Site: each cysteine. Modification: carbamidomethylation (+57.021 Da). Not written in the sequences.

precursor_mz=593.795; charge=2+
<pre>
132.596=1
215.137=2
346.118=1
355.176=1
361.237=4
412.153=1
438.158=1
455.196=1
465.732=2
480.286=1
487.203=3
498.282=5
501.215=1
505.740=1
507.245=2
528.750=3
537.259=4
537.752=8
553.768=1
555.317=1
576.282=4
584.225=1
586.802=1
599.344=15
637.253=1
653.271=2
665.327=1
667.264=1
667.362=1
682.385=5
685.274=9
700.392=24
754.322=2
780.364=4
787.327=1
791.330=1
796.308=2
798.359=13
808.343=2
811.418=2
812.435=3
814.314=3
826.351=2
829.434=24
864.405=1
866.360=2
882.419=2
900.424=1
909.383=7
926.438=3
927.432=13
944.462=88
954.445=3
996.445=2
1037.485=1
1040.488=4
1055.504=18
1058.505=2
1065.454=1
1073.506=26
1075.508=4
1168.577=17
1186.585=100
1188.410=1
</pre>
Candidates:
* LEDETTHTLK - very strong
PTMs: none
Molecular formula: C50H83N13O20
Monoisotopic mass: 1185.5877 Da
Explained intensity: 78%
Backbone bonds with an ion: 7 of 9
Protein: K Homology domain-containing protein (PDIGIT_LOCUS5230, A0A9W4XKT4)
Residues: 795-804
Order not fixed by the main ion series: T6-H7, T8-L9
Marked peaks: precursor = 1186.585; y8 = 944.462; y9 = 1073.506; y7 = 829.434; y6 = 700.392; y9-H2O = 1055.504; y5 = 599.344; y8-NH3 = 927.432; a7 = 798.359; b8-H2O = 909.383; y6-H2O = 682.385; b9 = 1040.488; y3 = 361.237; y9^2 = 537.259; y8-H2O = 926.438; b4 = 487.203; y9-NH3^2 = 528.750; b7 = 826.351; b7-H2O = 808.343; a2 = 215.137; y7-H2O = 811.418; y4-H2O = 480.286; b8-H2O^2 = 455.196

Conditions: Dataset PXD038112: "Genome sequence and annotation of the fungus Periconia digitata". The biological source of the sample is Periconia digitata. Sample conditions: strain: Y3 (CNCM I-4278); material: mycelium. Proteolysis: trypsin. Spectra from timsTOF Pro.